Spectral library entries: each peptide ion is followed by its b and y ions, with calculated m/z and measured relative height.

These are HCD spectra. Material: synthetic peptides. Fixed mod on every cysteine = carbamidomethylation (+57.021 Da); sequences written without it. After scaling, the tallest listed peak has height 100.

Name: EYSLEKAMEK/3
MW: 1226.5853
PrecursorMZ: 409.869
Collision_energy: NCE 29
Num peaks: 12
147.11 61 y1
276.16 17 y2
303.67 12 y5++
368.19 16 y6++
407.20 27 y3
424.73 42 y7++
468.25 100 y8++
478.23 58 y4
549.78 2 y9++
606.33 38 y5
735.37 68 y6
848.45 3 y7

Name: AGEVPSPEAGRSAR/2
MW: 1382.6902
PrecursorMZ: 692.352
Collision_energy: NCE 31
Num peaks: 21
129.07 9 b2
175.12 17 y1
246.16 1 y2
258.11 64 b3
333.19 6 y3
357.18 15 b4
422.23 8 y8++
454.23 2 b5
514.27 88 y10++
541.26 1 b6
563.80 100 y11++
617.35 17 y6
628.32 7 y12++
656.83 4 y13++
767.36 4 b8
843.44 8 y8
930.48 7 y9
1027.53 44 y10
1051.52 2 b11
1138.55 1 b12
1209.59 6 b13

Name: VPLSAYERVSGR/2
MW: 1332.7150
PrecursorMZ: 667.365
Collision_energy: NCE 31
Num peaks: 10
175.12 19 y1
197.13 18 b2
319.17 6 y3
418.24 17 y4
512.76 6 y9++
574.34 15 y5
617.83 100 y11++
866.45 6 y7
916.49 5 b8
1024.52 9 y9

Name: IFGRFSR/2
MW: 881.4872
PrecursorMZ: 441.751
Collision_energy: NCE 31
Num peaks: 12
175.12 100 y1
261.16 20 b2
262.15 13 y2
311.67 14 y5++
318.18 3 b3
385.21 42 y6++
409.22 34 y3
474.28 12 b4
565.32 4 y4
622.34 20 y5
708.38 21 b6
769.41 18 y6

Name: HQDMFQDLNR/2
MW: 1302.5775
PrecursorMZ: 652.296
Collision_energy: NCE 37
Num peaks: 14
175.12 59 y1
266.12 51 b2
289.16 16 y2
381.15 13 b3
402.25 83 y3
512.19 10 b4
517.27 19 y4
645.33 19 y5
659.26 9 b5
792.40 32 y6
902.35 10 b7
923.44 71 y7
1038.47 100 y8
1166.53 60 y9

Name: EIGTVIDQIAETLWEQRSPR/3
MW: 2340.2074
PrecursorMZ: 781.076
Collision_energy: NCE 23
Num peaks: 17
243.13 12 b2
300.16 2 b3
401.20 4 b4
479.75 1 y7++
500.27 5 b5
586.81 1 y9++
613.36 2 b6
651.33 2 y10++
686.85 6 y11++
728.38 1 b7
743.39 5 y12++
807.42 7 y13++
864.94 51 y14++
921.48 100 y15++
971.01 42 y16++
1021.54 7 y17++
1050.05 56 y18++

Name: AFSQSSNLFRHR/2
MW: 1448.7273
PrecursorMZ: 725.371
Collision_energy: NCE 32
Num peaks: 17
175.12 100 y1
219.11 22 b2
306.14 8 b3
312.18 26 y2
465.26 4 y7++
508.77 5 y8++
521.24 4 b5
572.80 4 y9++
615.35 3 y4
616.32 27 y10++
638.32 5 b11++
689.85 3 y11++
929.51 4 y7
1016.54 5 y8
1138.56 21 b10
1231.63 5 y10
1275.62 39 b11

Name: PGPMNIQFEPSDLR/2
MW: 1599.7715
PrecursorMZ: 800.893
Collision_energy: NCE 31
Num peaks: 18
155.08 20 b2
175.12 23 y1
252.13 12 b3
288.20 100 y2
383.17 13 b4
497.22 14 b5
587.31 53 y5
610.30 23 b6
716.36 19 y6
723.86 17 y12++
738.36 8 b7
752.37 11 y13++
863.43 35 y7
991.48 49 y8
1014.47 13 b9
1104.57 16 y9
1218.61 18 y10
1313.58 11 b12

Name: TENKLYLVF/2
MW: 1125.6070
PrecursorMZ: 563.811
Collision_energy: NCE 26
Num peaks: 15
166.09 64 y1
231.10 12 b2
265.15 28 y2
345.14 1 b3
375.20 5 b6++
378.24 1 y3
431.74 22 b7++
473.24 4 b4
481.27 7 b8++
586.32 5 b5
749.38 23 b6
782.48 1 y6
862.47 100 b7
896.52 16 y7
961.54 44 b8

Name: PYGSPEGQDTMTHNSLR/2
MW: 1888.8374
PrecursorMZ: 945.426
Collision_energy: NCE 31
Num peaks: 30
175.12 10 y1
261.12 18 b2
288.20 2 y2
318.14 19 b3
375.24 11 y3
405.18 41 b4
489.28 20 y4
626.34 17 y5
630.29 11 y11++
631.27 9 b6
688.29 3 b7
694.81 2 y12++
727.38 21 y6
743.34 100 y13++
786.86 25 y14++
815.37 59 y15++
816.35 7 b8
858.43 11 y7
896.90 43 y16++
931.38 11 b9
959.47 41 y8
1074.50 28 y9
1163.47 3 b11
1202.56 10 y10
1259.58 37 y11
1388.62 9 y12
1401.57 3 b13
1485.68 72 y13
1572.71 7 y14
1629.73 14 y15